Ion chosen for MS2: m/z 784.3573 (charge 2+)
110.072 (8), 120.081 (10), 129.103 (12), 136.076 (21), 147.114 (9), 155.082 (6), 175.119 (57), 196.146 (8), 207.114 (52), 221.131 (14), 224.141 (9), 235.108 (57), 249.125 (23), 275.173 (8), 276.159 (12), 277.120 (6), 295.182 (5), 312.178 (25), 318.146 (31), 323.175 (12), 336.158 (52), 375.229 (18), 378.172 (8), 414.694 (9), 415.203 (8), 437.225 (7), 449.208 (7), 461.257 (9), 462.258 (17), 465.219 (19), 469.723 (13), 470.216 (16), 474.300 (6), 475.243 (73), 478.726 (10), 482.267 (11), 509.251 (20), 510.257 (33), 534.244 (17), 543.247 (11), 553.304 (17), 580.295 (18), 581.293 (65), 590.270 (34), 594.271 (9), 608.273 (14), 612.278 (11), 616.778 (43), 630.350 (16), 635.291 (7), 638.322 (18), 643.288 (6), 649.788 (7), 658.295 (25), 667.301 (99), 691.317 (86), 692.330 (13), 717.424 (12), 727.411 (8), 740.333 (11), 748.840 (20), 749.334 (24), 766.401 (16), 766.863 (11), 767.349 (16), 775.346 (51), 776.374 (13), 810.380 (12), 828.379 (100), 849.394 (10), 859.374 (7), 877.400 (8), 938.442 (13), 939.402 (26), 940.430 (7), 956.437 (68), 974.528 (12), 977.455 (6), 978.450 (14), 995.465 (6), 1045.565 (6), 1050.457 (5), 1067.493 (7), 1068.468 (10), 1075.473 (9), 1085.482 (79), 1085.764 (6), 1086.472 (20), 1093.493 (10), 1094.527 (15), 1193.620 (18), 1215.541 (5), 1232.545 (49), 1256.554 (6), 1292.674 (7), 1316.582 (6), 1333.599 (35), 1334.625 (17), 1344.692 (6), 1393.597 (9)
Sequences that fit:
1. AYTFEQHTDYHR - 99%
PTMs: none | Elemental formula: C70H94N20O22 | Calculated mass: 1566.6852 Da | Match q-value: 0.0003 | Measured neutral mass: 1566.700 Da | Stretches of unproven order: none
Peak assignments: 175.119: y1, 312.178: y2, 475.243: y3, 590.270: y4, 691.317: y5, 828.379: y6, 414.694: y6++, 956.437: y7, 478.726: y7++, 1085.482: y8, 543.247: y8++, 1232.545: y9, 616.778: y9++, 1333.599: y10, 667.301: y10++, 748.840: y11++, 235.108: b2, 336.158: b3, 612.278: b5, 740.333: b6, 877.400: b7, 978.450: b8, 1393.597: b11, 810.380: y6-H2O, 938.442: y7-H2O, 939.402: y7-NH3, 469.723: y7-H2O++, 470.216: y7-NH3++, 1068.468: y8-NH3, 534.244: y8-H2O++, 1215.541: y9-NH3, 608.273: y9-NH3++, 1316.582: y10-NH3, 658.295: y10-H2O++, 318.146: b3-H2O, 465.219: b4-H2O, 859.374: b7-H2O, 207.114: a2, 849.394: a7, 775.346: p-H2O++, 221.131: int(TF-CO), 249.125: int(TF), 277.120: int(FE), 110.072: imm H, 120.081: imm F, 136.076: imm Y

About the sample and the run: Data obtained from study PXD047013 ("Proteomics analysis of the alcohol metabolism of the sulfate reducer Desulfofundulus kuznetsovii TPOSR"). The biological material was derived from Desulfofundulus sp. TPOSR. Sample details: strain: TPOSR (DSM 110707); genome: GCF_011393055.1; material: cells; treatment: lactate (20 mM) as electron donor; time: mid-exponential phase. For digestion, trypsin was used. MS/MS on Orbitrap Exploris 480, fragmentation by HCD.